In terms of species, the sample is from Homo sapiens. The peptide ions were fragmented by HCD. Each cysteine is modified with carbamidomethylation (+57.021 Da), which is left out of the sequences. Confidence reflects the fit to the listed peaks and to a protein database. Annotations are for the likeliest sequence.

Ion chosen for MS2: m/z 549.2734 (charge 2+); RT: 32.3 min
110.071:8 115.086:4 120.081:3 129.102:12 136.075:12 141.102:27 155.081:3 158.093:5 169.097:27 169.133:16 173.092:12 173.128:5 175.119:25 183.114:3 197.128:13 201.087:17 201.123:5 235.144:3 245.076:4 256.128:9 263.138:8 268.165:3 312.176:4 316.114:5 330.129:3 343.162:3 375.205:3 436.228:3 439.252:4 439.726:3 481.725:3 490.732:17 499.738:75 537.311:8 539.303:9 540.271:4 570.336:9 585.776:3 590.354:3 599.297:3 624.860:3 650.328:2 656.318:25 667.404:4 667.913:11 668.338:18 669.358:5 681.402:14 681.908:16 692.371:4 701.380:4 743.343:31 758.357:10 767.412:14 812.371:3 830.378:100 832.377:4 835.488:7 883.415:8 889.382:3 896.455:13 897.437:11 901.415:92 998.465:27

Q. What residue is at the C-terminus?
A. R, arginine.

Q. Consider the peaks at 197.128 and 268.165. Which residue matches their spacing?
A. Delta = 71.037; match: alanine (A) (residue mass 71.037).

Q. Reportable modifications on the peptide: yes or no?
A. Negative.

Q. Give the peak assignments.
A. 175.119 -> y1 +R | 436.228 -> y3 +NF | 599.297 -> y4 +Y | 656.318 -> y5 +G | 743.343 -> y6 +S | 830.378 -> y7 +S | 901.415 -> y8 +A | 998.465 -> y9 +P | 499.738 -> y9²⁺ | 197.128 -> b2 +VP | 268.165 -> b3 +A | 158.093 -> y1-NH3 | 812.371 -> y7-H2O | 490.732 -> y9-H2O²⁺ | 169.133 -> a2 | 540.271 -> prec-H2O²⁺ | 141.102 -> internal PA-CO | 169.097 -> internal PA | 256.128 -> internal PAS | 343.162 -> internal PASS | 120.081 -> Imm-F | 136.075 -> Imm-Y

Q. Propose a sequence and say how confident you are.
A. VPASSGYNFR, 99%